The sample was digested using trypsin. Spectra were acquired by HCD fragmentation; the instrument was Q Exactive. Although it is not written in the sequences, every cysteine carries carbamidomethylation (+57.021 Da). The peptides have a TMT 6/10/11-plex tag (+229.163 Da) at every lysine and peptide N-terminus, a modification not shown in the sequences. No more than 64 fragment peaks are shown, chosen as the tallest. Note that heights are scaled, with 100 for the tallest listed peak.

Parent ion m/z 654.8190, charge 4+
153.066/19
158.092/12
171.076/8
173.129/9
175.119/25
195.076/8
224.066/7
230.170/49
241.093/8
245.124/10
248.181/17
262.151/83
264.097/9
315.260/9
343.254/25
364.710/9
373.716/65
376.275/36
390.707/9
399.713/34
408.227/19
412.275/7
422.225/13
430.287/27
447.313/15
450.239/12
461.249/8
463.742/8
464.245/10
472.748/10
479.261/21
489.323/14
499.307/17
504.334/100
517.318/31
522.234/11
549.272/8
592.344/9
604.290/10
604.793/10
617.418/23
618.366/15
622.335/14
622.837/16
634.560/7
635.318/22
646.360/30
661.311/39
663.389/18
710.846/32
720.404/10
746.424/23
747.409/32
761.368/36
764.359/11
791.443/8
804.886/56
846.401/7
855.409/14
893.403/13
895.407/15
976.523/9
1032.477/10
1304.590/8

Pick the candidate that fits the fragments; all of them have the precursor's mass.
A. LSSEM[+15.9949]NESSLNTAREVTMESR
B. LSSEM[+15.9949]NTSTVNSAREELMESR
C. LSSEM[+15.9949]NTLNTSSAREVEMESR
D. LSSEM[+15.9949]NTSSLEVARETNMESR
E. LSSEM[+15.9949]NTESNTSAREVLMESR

Choice B, LSSEM[+15.9949]NTSTVNSAREELMESR. The number of matched b and y ions is 8 for A, 16 for B, 9 for C, 11 for D and 10 for E.

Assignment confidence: 99%
What each peak is:
- y2, 262.15
- y14(2+), 804.89
- cleaved tag, 230.17
- y11(2+), 661.31
- y13(2+), 761.37
- y12(2+), 710.85
- b3, 517.32
- b4, 646.36
- b2, 430.29
- y1, 175.12
- b1, 343.25
- y5, 635.32
- b3-H2O, 499.31
- a4, 618.37
- a3, 489.32
- y15(2+), 855.41
- y7, 893.40
- y1-NH3, 158.09
- y4, 522.23
- y6, 764.36
- y10(2+) M+1, 604.79
- y8-NH3, 1032.48
- y2-NH3, 245.12
- y10(2+), 604.29
- a1, 315.26
- y11-NH3, 1304.59
- y15-H2O(2+), 846.40
- b2-H2O, 412.28